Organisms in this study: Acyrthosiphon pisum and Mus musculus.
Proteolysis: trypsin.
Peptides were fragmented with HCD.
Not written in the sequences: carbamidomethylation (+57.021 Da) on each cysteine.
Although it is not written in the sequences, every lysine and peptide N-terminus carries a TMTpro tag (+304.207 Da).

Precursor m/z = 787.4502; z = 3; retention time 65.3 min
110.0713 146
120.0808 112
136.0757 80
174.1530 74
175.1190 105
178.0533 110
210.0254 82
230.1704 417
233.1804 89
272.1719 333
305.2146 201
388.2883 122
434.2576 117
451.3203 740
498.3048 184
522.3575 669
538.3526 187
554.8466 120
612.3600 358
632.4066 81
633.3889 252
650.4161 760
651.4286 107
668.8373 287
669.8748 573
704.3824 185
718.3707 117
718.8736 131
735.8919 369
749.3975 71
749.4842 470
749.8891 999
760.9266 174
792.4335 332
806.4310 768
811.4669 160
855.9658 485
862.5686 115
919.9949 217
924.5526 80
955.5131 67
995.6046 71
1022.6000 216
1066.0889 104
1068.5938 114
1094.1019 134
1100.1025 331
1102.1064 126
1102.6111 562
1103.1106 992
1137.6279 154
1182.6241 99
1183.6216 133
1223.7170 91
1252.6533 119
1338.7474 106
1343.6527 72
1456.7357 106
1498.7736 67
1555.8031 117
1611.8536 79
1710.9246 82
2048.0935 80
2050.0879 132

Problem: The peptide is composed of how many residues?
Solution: 12 residues.

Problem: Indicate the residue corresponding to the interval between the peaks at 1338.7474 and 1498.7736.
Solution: The match is cysteine (C) with carbamidomethylation: gap 160.0262, residue mass 160.0306.

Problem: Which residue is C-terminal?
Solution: Residue: lysine (K).

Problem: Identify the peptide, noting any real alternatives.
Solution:
- EKEIDDCLVQAK, 99%

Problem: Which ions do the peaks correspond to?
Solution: intact tag = 305.2146, b1+ = 434.2576, y1+ = 451.3203, b3++ = 498.3048, y2+ = 522.3575, b4++ = 554.8466, b5++ = 612.3600, y3-H2O+ = 632.4066, y3-NH3+ = 633.3889, y3+ = 650.4161, b6++ = 669.8748, y4+ = 749.4842, b7++ = 749.8891, b8++ = 806.4310, b9++ = 855.9658, y5+ = 862.5686, b10++ = 919.9949, b11++ = 955.5131, b3+ = 995.6046, y6+ = 1022.6000, y7+ = 1137.6279, b5+ = 1223.7170, y8+ = 1252.6533, b6+ = 1338.7474, b7+ = 1498.7736, b8+ = 1611.8536, b9+ = 1710.9246

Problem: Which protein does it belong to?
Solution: Receptor expression-enhancing protein 1 (Reep1, Q8BGH4, Mus musculus), residues 100 to 111.

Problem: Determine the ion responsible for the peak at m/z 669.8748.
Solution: Ion: b6++. m/z: 669.8748. Corresponds to the first 6 residues (EKEIDD), charge 2+.